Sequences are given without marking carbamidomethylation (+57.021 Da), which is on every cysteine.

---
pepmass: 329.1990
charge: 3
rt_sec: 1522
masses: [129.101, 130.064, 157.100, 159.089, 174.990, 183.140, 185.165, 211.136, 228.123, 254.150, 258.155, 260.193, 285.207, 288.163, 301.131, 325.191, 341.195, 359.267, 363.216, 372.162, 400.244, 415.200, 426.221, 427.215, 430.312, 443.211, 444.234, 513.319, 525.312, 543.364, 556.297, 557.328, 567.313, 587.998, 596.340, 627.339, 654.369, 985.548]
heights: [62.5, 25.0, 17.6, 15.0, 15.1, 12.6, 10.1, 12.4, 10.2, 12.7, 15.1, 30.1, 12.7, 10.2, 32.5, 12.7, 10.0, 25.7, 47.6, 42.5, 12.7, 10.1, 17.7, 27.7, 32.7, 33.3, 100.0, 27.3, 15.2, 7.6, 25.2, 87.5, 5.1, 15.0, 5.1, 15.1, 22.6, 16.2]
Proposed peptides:
1) YHAALAVIK (prob. 0.99)
Modifications: none
Calculated monoisotopic mass: 984.5757 Da
Mass error: -0.5 ppm
Intensity explained: 26%
Protein match: Peroxisomal membrane protein 4 (Pxmp4, Q9JJW0)
Residues: 23-31
Observed mass: 984.575 Da
Interpreted peaks:
260.193 → y2
301.131 → b2
359.267 → y3
372.162 → b3
430.312 → y4
443.211 → b4
556.297 → b5
627.339 → b6

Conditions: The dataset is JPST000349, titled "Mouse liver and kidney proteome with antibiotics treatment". The biological material was derived from Mus musculus. Proteolysis was carried out with trypsin. For these measurements the instrument was TripleTOF 5600.